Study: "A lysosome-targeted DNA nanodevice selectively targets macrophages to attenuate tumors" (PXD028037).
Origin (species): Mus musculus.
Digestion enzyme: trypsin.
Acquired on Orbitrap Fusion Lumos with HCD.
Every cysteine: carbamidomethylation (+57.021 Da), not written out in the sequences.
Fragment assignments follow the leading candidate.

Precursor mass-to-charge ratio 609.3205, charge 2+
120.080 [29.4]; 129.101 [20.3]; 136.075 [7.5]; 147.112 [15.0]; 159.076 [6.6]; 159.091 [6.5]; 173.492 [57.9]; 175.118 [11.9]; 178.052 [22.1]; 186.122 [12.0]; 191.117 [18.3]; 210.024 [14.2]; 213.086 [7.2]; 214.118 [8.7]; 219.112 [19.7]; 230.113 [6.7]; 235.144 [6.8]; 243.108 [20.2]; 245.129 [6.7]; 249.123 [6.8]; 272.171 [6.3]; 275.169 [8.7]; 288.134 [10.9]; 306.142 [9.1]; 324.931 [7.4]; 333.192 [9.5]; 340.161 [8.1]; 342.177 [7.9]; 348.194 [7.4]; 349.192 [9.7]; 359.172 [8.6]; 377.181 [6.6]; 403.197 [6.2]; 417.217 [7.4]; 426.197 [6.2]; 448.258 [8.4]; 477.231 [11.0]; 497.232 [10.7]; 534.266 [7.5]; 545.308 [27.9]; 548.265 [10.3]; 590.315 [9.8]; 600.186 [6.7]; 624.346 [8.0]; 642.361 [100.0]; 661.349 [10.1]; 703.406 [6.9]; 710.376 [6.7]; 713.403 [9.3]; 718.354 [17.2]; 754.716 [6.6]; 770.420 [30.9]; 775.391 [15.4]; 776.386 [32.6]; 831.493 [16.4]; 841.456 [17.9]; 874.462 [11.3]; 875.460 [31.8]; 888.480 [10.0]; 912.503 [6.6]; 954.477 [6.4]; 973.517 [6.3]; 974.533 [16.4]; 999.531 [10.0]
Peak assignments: y6+ = 642.361, y8+ = 770.420, imm. F = 120.080, y5+ = 545.308, y1-H2O+ = 129.101, b2+ = 219.112, a2+ = 191.117, y9+ = 841.456, y1+ = 147.112, b3-H2O+ = 288.134, y11+ = 999.531, y3-H2O+ = 333.192, y7+ = 713.403, b3+ = 306.142, b4-H2O+ = 359.172, y4+ = 448.258, int. ASA = 230.113, b4+ = 377.181, y10+ = 912.503
Match: FASAAGAPPPGFK
Chance of being right: 99%
Formula: C58H84N14O15 | Mass error: +2.0 ppm | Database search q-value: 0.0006 | Taxon: Mus musculus